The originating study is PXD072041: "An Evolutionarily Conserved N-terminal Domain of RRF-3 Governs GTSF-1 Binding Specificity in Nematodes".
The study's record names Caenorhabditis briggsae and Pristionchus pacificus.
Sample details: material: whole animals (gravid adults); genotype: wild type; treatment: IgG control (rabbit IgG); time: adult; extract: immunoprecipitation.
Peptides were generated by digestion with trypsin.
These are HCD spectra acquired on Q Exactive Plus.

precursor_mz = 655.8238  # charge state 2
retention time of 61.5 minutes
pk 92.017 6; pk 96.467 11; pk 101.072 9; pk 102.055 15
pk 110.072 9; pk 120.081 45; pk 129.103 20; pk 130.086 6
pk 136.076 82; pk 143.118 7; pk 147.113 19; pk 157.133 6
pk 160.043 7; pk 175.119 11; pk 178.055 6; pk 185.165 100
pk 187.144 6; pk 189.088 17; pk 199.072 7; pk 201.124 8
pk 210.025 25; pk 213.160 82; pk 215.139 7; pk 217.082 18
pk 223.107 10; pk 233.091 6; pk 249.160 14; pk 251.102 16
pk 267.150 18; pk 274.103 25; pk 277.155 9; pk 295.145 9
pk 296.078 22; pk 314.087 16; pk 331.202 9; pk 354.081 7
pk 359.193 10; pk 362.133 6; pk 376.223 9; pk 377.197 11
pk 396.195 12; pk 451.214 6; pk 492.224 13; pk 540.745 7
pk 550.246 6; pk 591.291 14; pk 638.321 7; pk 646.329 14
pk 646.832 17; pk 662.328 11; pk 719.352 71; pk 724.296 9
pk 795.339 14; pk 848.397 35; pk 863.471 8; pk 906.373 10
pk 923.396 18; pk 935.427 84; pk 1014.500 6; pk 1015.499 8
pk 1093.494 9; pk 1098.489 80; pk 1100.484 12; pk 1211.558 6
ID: VLYSEGAVDMAR [0.99]
Modified residues: none
Formula: C56H91N15O19S
Monoisotopic mass: 1309.6336 Da
Matched intensity: 62%
Bonds covered: 9 of 11
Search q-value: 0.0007
Protein match: Cee-1 (WBGene00276902, A0A2A6D089)
Protein positions: 146-157
Species: Pristionchus pacificus
Precursor neutral mass: 1309.633 Da
Order not shown by the fragments: V1-L2, M10-A11
Fragment annotation: 175.119 y1, 377.197 y3, 492.224 y4, 591.291 y5, 662.328 y6, 719.352 y7, 848.397 y8, 935.427 y9, 1098.489 y10, 213.160 b2, 376.223 b3, 540.745 y10-H2O^2, 185.165 a2, 189.088 int(SE-CO), 199.072 int(SE-H2O), 217.082 int(SE), 223.107 int(YS-CO), 233.091 int(YS-H2O), 249.160 int(LY-CO), 251.102 int(YS), 274.103 int(SEG), 277.155 int(LY), 102.055 Imm-E, 136.076 Imm-Y